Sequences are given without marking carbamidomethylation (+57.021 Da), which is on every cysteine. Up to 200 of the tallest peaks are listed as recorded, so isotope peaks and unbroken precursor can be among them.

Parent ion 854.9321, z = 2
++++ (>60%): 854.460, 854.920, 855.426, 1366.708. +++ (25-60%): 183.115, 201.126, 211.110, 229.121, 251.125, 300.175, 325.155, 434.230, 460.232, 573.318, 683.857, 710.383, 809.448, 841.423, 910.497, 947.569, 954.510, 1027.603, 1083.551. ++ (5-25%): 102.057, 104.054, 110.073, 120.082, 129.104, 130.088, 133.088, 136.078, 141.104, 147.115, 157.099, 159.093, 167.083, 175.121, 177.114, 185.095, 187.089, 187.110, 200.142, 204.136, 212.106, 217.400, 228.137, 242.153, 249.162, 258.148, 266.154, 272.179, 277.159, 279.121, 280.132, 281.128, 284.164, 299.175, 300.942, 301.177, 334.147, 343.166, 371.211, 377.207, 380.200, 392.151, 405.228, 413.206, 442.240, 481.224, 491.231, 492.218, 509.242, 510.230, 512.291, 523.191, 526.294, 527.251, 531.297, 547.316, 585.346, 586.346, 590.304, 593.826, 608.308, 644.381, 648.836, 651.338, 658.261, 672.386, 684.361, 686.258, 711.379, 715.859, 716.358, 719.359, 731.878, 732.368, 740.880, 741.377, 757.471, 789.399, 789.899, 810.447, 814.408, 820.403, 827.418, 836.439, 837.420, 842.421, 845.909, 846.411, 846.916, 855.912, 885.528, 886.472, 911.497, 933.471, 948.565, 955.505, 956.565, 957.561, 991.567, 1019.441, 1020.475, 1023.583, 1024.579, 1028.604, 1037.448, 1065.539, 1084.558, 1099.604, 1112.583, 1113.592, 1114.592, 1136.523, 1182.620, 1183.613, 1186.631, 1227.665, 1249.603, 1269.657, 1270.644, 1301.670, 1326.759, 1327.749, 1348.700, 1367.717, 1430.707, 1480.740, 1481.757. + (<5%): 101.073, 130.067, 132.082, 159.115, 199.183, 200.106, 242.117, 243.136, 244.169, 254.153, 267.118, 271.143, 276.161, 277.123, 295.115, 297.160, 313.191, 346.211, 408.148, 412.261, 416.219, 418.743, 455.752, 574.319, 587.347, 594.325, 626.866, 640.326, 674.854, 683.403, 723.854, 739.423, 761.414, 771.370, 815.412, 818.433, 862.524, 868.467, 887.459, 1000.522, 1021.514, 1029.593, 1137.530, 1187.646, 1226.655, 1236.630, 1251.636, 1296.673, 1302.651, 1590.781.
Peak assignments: [(147.115, "y1 +K"), (276.161, "y2 +E"), (377.207, "y3 +T"), (434.230, "y4 +G"), (547.316, "y5 +I"), (710.383, "y6 +Y"), (841.423, "y7 +M"), (954.510, "y8 +I"), (1083.551, "y9 +E"), (1182.620, "y10 +V"), (1269.657, "y11 +S"), (1366.708, "y12 +P"), (683.857, "y12^2"), (1480.740, "y13 +N"), (740.880, "y13^2"), (229.121, "b2 +EV"), (343.166, "b3 +N"), (527.251, "b5 +PS"), (129.104, "y1-H2O"), (130.088, "y1-NH3"), (258.148, "y2-H2O"), (416.219, "y4-H2O"), (1065.539, "y9-H2O"), (1251.636, "y11-H2O"), (1348.700, "y12-H2O"), (674.854, "y12-H2O^2"), (731.878, "y13-H2O^2"), (732.368, "y13-NH3^2"), (211.110, "b2-H2O"), (325.155, "b3-H2O"), (509.242, "b5-H2O"), (510.230, "b5-NH3"), (608.308, "b6-H2O"), (102.057, "a1"), (201.126, "a2"), (157.099, "int(PS-CO)"), (159.115, "int(SV-CO)"), (167.083, "int(PS-H2O)"), (185.095, "int(PS)"), (187.110, "int(SV)"), (212.106, "int(NP)"), (243.136, "int(EI)"), (249.162, "int(YI-CO)"), (266.154, "int(PSV-H2O)"), (267.118, "int(MY-CO)"), (277.159, "int(YI)"), (284.164, "int(PSV)"), (295.115, "int(MY)"), (413.206, "int(PSVE)"), (526.294, "int(PSVEI)"), (104.054, "imm M"), (136.078, "imm Y"), (684.361, "y12^2 13C"), (741.377, "y13^2 13C"), (842.421, "y7 13C"), (955.505, "y8 13C"), (1084.558, "y9 13C"), (1367.717, "y12 13C")]
Proposed peptide: EVNPSVEIMYIGTEK (high, 90%)
Formula: C75H121N17O26S; Theoretical neutral mass: 1707.8389 Da; Matched intensity: 37%; Bond coverage: 13 of 14; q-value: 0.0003; Protein's organism: Carnobacterium maltaromaticum; Residues whose order the peaks leave open: E1-V2
Likely also present: MFEDYLTHVIGNNR (2+, m/z 854.92): y1 175.121, b2 279.121, y4 460.232, b4 523.191, y5 573.318, y6 672.386, b5 686.258, y7 809.448, y8 910.497, y9 1023.583, b8 1037.448, b9 1136.523, b10 1249.603, y11 1301.670

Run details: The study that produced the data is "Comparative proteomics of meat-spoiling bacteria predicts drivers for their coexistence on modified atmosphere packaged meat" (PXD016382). Recorded for this sample: material: bacterial cells; medium: meat simulation medium; time: exponential growth phase. Proteolytic enzyme: trypsin. The measurements used Q Exactive HF-X as the mass spectrometer and HCD for fragmentation.